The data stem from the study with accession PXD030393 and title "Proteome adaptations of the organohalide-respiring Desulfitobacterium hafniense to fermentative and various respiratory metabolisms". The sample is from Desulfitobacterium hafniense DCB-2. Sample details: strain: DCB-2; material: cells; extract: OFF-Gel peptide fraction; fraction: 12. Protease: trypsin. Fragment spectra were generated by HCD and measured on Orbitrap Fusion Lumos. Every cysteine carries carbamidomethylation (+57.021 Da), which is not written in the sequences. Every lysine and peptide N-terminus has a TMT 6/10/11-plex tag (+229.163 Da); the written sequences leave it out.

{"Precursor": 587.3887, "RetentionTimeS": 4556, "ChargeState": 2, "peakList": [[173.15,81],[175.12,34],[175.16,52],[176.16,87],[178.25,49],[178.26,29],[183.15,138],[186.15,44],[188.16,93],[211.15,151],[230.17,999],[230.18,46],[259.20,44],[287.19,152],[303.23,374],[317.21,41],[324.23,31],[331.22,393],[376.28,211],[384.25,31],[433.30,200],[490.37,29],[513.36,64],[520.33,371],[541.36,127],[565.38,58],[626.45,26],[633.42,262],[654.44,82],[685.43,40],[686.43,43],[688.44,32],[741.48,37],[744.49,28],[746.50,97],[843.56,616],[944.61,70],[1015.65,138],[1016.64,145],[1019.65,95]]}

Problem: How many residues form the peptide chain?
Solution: A total of 7 residues.

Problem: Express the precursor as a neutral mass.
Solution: Evaluating 2 × (m/z − 1.00728) gives 1172.763 Da.

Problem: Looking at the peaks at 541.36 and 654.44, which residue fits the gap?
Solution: A difference of 113.08 is observed; it matches leucine or isoleucine (L/I), residue mass 113.08.

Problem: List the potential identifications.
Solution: TPLLSGK, near certain, 99%

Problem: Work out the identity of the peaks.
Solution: {"183.15": "int PL-CO", "211.15": "int PL", "230.17": "intact tag", "303.23": "a1", "324.23": "int PLL", "331.22": "b1", "376.28": "y1", "433.30": "y2", "513.36": "a3", "520.33": "y3", "541.36": "b3", "626.45": "a4", "633.42": "y4", "654.44": "b4", "741.48": "b5", "746.50": "y5", "843.56": "y6"}

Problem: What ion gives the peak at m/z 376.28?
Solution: The annotation at m/z 376.28 is y1, which stands for the last residue (K), charge 1+.

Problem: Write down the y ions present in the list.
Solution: y1, y2, y3, y4, y5 and y6.